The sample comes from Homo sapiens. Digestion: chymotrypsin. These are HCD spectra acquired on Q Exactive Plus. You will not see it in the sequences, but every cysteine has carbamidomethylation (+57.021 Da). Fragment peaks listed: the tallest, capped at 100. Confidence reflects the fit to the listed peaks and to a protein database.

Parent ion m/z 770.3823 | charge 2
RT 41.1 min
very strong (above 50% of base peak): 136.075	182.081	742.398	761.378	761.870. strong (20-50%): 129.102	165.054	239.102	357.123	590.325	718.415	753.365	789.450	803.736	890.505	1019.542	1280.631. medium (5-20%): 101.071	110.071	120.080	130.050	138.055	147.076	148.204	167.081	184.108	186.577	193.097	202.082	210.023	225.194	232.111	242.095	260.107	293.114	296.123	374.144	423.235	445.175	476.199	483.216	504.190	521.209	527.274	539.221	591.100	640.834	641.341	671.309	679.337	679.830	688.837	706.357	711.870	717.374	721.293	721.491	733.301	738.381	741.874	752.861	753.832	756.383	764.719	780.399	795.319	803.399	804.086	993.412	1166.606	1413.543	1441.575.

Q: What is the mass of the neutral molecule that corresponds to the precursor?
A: Multiplying (m/z − 1.00728) by 2 gives a neutral mass of 1538.750 Da.

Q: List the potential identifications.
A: QMNFETAKSRVTQ [confident]

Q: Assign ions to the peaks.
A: 101.07 is a1, 120.08 is immonium F, 130.05 is y1-NH3, 147.08 is y1, 232.11 is a2, 242.10 is b2-H2O, 260.11 is b2, 357.12 is b3-NH3, 374.14 is b3, 504.19 is b4-NH3, 521.21 is b4, 590.33 is y5, 640.83 is y11 2+, 641.34 is y11 2+ 13C, 688.84 is b12-NH3 2+, 706.36 is y12 2+, 718.42 is y6, 733.30 is b6-H2O, 761.38 is precursor-H2O 2+, 761.87 is precursor-NH3 2+, 789.45 is y7, 890.51 is y8, 1019.54 is y9, 1166.61 is y10, 1280.63 is y11

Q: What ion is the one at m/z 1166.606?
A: What appears at m/z 1166.606 is y10, namely the last 10 residues (FETAKSRVTQ), charge 1+.

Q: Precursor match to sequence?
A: The mass error is -0.7 ppm, as the calculated m/z is 770.3828.

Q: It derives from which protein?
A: Non-selective voltage-gated ion channel VDAC1 (VDAC1, P21796), residues 154 to 166.